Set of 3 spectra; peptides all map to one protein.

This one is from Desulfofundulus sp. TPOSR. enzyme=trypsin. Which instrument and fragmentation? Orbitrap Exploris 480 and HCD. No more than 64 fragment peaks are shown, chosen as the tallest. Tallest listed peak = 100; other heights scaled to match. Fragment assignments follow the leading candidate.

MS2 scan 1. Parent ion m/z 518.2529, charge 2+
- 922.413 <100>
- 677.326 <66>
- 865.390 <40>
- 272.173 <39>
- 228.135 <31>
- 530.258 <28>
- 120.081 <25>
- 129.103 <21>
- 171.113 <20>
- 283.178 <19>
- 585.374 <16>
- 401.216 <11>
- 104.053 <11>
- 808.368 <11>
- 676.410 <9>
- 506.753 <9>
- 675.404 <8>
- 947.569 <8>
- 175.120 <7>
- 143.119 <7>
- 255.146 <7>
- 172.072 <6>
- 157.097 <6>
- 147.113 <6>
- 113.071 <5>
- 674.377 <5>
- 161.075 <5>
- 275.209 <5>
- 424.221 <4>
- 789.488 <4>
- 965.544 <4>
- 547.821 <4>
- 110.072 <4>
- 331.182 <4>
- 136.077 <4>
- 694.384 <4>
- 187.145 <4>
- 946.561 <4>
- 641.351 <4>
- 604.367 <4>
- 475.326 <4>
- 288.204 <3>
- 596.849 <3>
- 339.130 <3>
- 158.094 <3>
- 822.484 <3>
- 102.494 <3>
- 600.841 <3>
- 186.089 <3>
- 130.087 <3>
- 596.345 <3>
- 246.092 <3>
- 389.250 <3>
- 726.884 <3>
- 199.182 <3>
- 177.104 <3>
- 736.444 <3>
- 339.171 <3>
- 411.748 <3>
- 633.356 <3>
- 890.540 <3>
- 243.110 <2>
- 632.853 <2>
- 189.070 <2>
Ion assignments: y1 at 175.12; y2 at 272.17; y3 at 401.22; y4 at 530.26; y5 at 677.33; y5++ at 339.17; y6 at 808.37; y7 at 865.39; y8 at 922.41; b2 at 171.11; b3 at 228.14; y1-NH3 at 158.09; y2-NH3 at 255.15; a2 at 143.12; internal GM-CO at 161.08; internal GM at 189.07; internal GGM at 246.09; Imm-M at 104.05; Imm-F at 120.08
Peptide call: LGGMFEEPR - very high
Probable co-eluting peptide: VGNADFGTLAETVKK (3+), giving y1 at 147.11; b2 at 157.10; y2 at 275.21; y4 at 475.33; y5 at 604.37; y6 at 675.40; y9 at 946.56

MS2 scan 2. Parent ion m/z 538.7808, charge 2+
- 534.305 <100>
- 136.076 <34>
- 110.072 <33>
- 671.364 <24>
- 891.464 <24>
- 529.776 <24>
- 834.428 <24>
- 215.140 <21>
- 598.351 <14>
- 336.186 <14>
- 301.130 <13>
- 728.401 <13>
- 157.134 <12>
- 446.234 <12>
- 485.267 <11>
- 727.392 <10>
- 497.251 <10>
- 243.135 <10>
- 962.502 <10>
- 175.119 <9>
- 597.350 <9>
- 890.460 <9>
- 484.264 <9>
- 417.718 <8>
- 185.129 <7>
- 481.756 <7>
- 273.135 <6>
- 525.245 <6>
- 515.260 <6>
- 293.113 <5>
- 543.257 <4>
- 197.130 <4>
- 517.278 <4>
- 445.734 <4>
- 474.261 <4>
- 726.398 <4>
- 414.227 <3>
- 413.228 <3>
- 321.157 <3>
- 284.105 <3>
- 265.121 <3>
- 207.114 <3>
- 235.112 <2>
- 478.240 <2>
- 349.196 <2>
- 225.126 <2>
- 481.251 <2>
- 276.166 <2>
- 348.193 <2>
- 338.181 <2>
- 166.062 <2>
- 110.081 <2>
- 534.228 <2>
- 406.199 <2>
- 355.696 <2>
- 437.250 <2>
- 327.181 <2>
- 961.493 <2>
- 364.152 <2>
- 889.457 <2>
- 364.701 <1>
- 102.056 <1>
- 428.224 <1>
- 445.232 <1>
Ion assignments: y1 at 175.12; y2 at 338.18; y3 at 437.25; y4 at 534.31; y5 at 671.36; y5++ at 336.19; y6 at 834.43; y6++ at 417.72; y7++ at 474.26; b2 at 243.14; b3 at 406.20; b4 at 543.26; y2-NH3 at 321.16; y4-NH3 at 517.28; b2-H2O at 225.13; b4-H2O at 525.25; a1 at 102.06; a2 at 215.14; a4 at 515.26; prec-H2O++ at 529.78; internal PV at 197.13; internal YH-CO at 273.14; internal YH at 301.13; internal YHPV at 497.25; Imm-H at 110.07; Imm-Y at 136.08
Peptide call: EIYHPVYR - very high
Probable co-eluting peptide: LAYEIAHTR (2+), giving b2 at 185.13; y2 at 276.17; b3 at 348.19; y3 at 413.23; y4 at 484.26; y5 at 597.35; y7 at 889.46

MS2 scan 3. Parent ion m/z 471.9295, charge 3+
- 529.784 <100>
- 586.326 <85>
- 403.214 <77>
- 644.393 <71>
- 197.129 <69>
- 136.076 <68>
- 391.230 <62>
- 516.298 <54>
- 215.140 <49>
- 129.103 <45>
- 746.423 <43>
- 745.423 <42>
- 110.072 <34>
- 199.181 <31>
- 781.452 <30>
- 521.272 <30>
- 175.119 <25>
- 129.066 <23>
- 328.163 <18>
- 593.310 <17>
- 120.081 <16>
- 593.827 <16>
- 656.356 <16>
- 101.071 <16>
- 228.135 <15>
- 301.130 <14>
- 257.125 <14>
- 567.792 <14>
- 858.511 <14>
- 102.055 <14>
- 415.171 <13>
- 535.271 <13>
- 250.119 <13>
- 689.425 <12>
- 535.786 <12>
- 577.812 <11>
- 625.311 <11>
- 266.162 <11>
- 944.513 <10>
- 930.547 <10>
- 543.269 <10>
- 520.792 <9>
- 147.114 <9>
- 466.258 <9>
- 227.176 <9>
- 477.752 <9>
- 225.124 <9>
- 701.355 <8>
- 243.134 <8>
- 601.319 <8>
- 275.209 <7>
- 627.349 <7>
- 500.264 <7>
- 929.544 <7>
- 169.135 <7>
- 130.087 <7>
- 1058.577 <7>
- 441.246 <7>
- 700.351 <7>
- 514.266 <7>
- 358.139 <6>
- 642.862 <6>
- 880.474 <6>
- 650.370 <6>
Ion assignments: y1 at 175.12; y3 at 403.21; y4 at 516.30; y5 at 644.39; y6 at 781.45; y6++ at 391.23; y7 at 944.51; y8++ at 529.78; y9++ at 586.33; y10++ at 642.86; b2 at 243.13; y8-NH3++ at 521.27; y9-NH3++ at 577.81; b2-H2O at 225.12; b7-H2O at 880.47; a1 at 102.06; a2 at 215.14; prec-NH3+++ at 466.26; internal II-CO at 199.18; internal II at 227.18; internal IN at 228.14; internal HK at 266.16; internal YH at 301.13; internal NYH at 415.17; internal NYHK at 543.27; Imm-H at 110.07; Imm-Y at 136.08
Peptide call: EIINYHKLPMR - very high

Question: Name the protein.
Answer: Fe-S oxidoreductase (SAMN02745219_00785, A0A1M6CWW4, Desulfofundulus thermosubterraneus).

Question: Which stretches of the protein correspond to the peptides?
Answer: EIYHPVYR (78-85), LGGMFEEPR (357-365), EIINYHKLPMR (439-449).

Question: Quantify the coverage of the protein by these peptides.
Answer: 6%, that is 28 of 463 residues.